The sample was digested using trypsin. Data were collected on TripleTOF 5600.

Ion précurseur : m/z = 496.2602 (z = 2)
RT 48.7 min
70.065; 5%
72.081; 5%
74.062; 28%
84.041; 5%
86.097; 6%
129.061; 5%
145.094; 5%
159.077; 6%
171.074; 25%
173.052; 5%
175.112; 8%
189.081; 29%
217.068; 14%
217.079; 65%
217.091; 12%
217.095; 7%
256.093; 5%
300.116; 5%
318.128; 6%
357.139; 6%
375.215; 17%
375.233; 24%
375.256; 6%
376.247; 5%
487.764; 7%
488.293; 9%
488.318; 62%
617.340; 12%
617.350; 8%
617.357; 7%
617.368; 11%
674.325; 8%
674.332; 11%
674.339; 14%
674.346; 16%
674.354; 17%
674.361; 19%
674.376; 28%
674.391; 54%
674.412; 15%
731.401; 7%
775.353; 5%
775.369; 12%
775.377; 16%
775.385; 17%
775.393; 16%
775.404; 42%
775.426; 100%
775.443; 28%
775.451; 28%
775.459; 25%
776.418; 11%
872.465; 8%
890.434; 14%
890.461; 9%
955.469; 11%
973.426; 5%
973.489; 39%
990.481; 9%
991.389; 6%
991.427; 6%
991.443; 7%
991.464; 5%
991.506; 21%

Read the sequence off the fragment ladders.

The precursor is at m/z 496.2602, its charge is 2+, and its neutral mass is 990.506 Da.

The y-ion series, read from the C-terminus, with a start of 19.018 (water plus a proton):
y 375.233: +356.215 = an unread stretch
y 488.318: +113.085 = L/I
y 617.357: +129.039 = E
y 674.376: +57.019 = G
y 775.426: +101.050 = T
y 890.461: +115.035 = D
Between the last y ion and the whole peptide (MH+): 101.05 = T

The b series goes from the N-terminus, and its starting value is a proton (1.007):
b2 217.079: +216.072 = a gap, perhaps D + T, or E + S
b3 318.128: +101.049 = T

Putting the steps together: TDTGEL{356.215}. This is not a full sequence. I and L are not distinguished.

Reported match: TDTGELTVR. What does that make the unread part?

TVR weighs 356.217, for the gap of 356.215.
Its calculated mass is 990.498 Da, and the precursor gives 990.506.

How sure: very strong
Explained peaks: immonium V = 72.08, a1 = 74.06, immonium L/I = 86.10, a2 = 189.08, b2 = 217.08, b3-H2O = 300.12, b3 = 318.13, b4-H2O = 357.14, y3 = 375.23, y4 = 488.32, y5 = 617.36, y6 = 674.38, y7 = 775.43, y8 = 890.46, precursor = 991.51